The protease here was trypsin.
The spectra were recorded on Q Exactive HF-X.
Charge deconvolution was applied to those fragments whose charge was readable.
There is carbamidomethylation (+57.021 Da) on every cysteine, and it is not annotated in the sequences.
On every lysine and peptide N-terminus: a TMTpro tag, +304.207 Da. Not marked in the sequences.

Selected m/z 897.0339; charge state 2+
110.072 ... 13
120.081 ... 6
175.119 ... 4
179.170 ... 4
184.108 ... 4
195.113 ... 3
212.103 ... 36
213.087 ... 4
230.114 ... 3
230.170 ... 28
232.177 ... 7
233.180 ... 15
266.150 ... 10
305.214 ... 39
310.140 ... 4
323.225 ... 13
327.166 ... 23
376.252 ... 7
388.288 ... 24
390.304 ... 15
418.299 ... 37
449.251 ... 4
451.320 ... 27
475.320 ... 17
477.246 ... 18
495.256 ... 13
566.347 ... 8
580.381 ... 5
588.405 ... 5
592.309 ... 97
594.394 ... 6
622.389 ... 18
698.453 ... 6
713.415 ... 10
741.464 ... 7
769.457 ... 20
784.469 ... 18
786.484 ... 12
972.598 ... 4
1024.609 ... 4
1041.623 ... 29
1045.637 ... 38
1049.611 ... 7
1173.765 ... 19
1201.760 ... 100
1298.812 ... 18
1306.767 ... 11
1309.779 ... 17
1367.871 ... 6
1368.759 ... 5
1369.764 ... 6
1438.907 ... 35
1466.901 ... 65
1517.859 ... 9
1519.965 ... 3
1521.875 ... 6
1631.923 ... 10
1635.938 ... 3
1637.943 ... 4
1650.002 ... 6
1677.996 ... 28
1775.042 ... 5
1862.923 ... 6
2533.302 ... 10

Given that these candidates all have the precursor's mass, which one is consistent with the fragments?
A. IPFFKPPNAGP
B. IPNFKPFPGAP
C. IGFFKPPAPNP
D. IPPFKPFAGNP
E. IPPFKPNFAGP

Select C (IGFFKPPAPNP). Ion types: b and y; matched: 2 for A, 2 for B, 13 for C, 3 for D and 2 for E.

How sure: confident
Marked peaks: immonium F (120.081); int PP (195.113); y2-H2O (212.103); y2-NH3 (213.087); y2 (230.114); int PPA (266.150); tag ion (305.214); y3-NH3 (310.140); y3 (327.166); a1 (390.304); b1 (418.299); b2 (475.320); int PPAPN (477.246); y5 (495.256); int FK (580.381); y6 (592.309); a3 (594.394); b3 (622.389); int KPPA (698.453); a4 (741.464); b4 (769.457); int GFFK (784.469); y7 (1024.609); a5 (1173.765); b5 (1201.760); b6 (1298.812); a8 (1438.907); b8 (1466.901); a10 (1650.002); b10 (1677.996)